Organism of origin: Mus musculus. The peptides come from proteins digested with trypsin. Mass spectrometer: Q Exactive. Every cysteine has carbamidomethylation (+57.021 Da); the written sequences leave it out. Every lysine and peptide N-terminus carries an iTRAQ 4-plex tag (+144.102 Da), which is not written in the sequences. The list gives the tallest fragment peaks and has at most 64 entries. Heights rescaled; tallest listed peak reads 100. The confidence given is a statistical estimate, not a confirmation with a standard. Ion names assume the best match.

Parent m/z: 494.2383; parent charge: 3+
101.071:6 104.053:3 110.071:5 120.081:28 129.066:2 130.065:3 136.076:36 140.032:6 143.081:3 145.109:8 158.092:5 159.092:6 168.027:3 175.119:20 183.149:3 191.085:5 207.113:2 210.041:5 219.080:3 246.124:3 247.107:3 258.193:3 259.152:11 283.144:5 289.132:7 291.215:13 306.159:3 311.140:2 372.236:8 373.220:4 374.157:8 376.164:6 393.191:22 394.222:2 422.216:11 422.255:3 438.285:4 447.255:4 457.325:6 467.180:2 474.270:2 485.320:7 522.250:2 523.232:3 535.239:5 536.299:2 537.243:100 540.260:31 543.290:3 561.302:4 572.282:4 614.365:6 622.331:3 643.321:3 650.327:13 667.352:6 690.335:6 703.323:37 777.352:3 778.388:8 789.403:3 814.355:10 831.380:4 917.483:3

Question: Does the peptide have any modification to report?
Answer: Modifications to report: none.

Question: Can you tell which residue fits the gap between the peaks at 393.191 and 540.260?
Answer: Taking the difference yields 147.069, in agreement with phenylalanine (F), residue mass 147.068.

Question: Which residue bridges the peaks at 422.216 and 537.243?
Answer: The difference is 115.027, which corresponds to aspartate (D), residue mass 115.027.

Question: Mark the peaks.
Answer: {"y1 +R": 175.119, "y2 +M": 306.159, "y3 +S": 393.191, "y4 +F": 540.260, "y5 +Y": 703.323, "y6 +Q": 831.380, "b1 +N": 259.152, "b2 +Y": 422.216, "b3 +D": 537.243, "b4 +I": 650.327, "b5 +Q": 778.388, "y1-NH3": 158.092, "y2-NH3": 289.132, "y3-NH3": 376.164, "y4-H2O": 522.250, "y4-NH3": 523.232, "y6-NH3": 814.355, "a2": 394.222, "a4": 622.331, "SM-CO internal": 191.085, "SM internal": 219.080, "YF-CO internal": 283.144, "YF internal": 311.140, "imm. Q": 101.071, "imm. M": 104.053, "imm. F": 120.081, "imm. Y": 136.076, "cleaved tag": 145.109}

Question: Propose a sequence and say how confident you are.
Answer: NYDIQYFSMR
Posterior probability: 0.99